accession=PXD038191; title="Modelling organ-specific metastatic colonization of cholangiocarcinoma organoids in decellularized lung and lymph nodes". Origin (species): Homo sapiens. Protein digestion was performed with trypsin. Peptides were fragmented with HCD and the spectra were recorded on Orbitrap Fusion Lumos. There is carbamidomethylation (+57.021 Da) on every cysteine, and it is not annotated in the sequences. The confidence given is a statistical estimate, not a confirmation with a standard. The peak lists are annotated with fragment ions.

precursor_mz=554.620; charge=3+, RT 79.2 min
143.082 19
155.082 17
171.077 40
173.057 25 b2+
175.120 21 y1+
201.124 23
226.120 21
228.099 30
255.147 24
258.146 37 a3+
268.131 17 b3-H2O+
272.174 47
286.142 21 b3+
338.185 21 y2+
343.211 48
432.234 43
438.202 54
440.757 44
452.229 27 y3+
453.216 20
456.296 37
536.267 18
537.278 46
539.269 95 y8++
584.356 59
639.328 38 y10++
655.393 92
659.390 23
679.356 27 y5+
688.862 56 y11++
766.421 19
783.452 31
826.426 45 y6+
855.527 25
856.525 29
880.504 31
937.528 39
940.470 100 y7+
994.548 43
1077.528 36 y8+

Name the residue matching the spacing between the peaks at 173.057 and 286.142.
Taking the difference yields 113.085, in agreement with leucine or isoleucine (L/I), residue mass 113.084.

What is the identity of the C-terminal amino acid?
R, arginine.

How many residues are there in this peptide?
Number of residues: 14.

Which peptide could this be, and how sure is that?
GN[Deamidated]LVSIHNFNINYR 98%

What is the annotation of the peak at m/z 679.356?
The signal at m/z 679.356 corresponds to y5+, namely the last 5 residues (NINYR), charge 1+.

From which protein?
Bone marrow proteoglycan (PRG2, P13727), residues 131 to 144.